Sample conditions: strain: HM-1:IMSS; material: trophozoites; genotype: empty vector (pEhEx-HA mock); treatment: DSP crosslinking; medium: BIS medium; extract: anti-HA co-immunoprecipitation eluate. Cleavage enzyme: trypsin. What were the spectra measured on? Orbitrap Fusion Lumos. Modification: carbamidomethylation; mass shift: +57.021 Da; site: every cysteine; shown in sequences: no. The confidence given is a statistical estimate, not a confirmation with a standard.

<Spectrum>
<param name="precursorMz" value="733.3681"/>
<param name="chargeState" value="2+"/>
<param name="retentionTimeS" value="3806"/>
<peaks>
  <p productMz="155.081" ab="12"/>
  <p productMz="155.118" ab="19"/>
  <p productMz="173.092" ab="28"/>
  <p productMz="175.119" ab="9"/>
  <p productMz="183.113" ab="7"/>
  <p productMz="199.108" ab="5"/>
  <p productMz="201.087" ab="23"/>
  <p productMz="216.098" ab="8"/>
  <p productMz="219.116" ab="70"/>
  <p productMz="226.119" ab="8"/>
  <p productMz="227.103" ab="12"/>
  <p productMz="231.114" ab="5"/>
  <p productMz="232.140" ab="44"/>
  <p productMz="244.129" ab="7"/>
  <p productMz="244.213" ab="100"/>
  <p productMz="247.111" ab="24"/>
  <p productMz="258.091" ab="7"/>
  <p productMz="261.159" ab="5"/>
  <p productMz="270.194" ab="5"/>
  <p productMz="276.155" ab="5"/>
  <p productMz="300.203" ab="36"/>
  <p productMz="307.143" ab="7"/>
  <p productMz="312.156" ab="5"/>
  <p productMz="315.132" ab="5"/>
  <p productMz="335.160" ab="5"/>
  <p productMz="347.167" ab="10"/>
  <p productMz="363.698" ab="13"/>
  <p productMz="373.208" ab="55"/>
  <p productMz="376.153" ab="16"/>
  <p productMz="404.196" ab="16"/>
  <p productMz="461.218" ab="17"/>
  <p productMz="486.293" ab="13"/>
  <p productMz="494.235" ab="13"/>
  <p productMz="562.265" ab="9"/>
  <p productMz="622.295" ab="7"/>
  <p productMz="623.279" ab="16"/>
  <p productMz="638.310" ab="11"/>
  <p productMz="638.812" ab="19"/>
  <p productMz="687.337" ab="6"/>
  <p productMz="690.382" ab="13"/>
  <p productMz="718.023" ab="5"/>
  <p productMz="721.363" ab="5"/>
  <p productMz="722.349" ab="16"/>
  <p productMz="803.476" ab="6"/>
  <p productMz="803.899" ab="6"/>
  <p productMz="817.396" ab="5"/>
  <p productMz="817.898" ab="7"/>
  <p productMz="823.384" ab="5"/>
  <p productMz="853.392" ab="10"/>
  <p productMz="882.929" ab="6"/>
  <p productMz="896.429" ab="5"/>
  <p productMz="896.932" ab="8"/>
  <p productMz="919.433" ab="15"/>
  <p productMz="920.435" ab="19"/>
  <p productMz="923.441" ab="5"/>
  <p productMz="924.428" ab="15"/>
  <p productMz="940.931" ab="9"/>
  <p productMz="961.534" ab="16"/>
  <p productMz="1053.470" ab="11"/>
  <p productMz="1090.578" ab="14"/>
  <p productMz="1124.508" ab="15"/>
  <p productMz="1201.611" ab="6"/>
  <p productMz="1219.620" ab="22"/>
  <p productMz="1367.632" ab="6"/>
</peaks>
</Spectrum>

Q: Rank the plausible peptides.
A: {"M[+15.9949]VEEGTLGFLPEK": "almost certain"}

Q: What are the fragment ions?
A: 219.116 a2 | 373.208 y3 | 247.111 b2 | 1219.620 y11 | 376.153 b3 | 961.534 y9 | 1090.578 y10 | 690.382 y6 | 486.293 y4 | 183.113 b2-CH4SO | 1201.611 y11-H2O | 276.155 y2 | 312.156 b3-CH4SO

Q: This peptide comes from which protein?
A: Rap/Ran GTPase activating protein, putative (EHI_139960, C4M954), residues 386 to 398.

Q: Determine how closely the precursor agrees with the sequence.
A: Error in ppm: +3.1 (calculated m/z 733.3658).